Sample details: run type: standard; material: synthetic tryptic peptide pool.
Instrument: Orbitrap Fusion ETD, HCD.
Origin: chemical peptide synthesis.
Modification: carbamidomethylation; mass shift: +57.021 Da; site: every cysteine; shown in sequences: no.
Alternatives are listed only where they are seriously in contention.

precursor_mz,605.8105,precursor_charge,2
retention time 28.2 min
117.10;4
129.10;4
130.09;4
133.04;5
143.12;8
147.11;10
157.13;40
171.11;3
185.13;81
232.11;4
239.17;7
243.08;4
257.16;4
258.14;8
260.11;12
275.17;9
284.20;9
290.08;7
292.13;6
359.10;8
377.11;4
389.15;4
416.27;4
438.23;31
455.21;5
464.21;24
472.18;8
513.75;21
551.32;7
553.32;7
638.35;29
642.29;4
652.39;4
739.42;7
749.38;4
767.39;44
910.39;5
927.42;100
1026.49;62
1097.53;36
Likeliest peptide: IAVCESIYQK
Assignment confidence: almost certain, 99%
Lower-ranked matches: none close
Mods: only the fixed ones
Chemical formula: C53H87N13O17S
Bonds covered: 9 of 9
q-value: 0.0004
Peptide ends: one end was not made by the enzyme
Residues whose order the peaks leave open: none
Identified fragments: 927.42: y7+; 185.13: b2+; 1026.49: y8+; 767.39: y6+; 157.13: a2+; 1097.53: y9+; 438.23: y3+; 638.35: y5+; 464.21: y7++; 513.75: y8++; 260.11: int. VC; 147.11: y1+; 284.20: b3+; 275.17: y2+; 258.14: y2-NH3+; 143.12: int. AV-CO; 359.10: int. CES-H2O; 551.32: y4+; 290.08: int. CE; 292.13: int. YQ; 910.39: y7-NH3+; 133.04: immonium C(cam); 455.21: y7-H2O++; 257.16: y2-H2O+; 129.10: y1-H2O+; 377.11: int. CES; 749.38: y6-H2O+; 232.11: int. VC-CO; 389.15: int. VCE; 130.09: y1-NH3+; 642.29: b6-H2O+; 171.11: int. AV